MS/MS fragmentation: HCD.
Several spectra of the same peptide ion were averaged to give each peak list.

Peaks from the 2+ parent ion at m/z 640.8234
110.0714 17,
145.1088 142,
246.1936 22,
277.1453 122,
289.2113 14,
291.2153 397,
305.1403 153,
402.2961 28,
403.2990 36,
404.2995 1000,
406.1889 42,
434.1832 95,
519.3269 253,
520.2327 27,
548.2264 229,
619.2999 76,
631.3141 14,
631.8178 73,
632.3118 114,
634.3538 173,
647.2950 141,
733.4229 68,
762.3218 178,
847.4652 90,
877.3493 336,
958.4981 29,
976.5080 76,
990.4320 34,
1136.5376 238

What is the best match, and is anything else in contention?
{"(itraq4)-C(cam)ENVDDLK(itraq4)": 0.99}

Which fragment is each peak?
145.1088 -> intact tag; 277.1453 -> a1; 291.2153 -> y1; 305.1403 -> b1; 404.2995 -> y2; 406.1889 -> a2; 434.1832 -> b2; 519.3269 -> y3; 520.2327 -> a3; 548.2264 -> b3; 619.2999 -> a4; 631.8178 -> precursor-18^2; 632.3118 -> precursor-17^2; 634.3538 -> y4; 647.2950 -> b4; 733.4229 -> y5; 762.3218 -> b5; 847.4652 -> y6; 877.3493 -> b6; 958.4981 -> y7-18; 976.5080 -> y7; 990.4320 -> b7

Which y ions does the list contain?
y1, y2, y3, y4, y5, y6 and y7.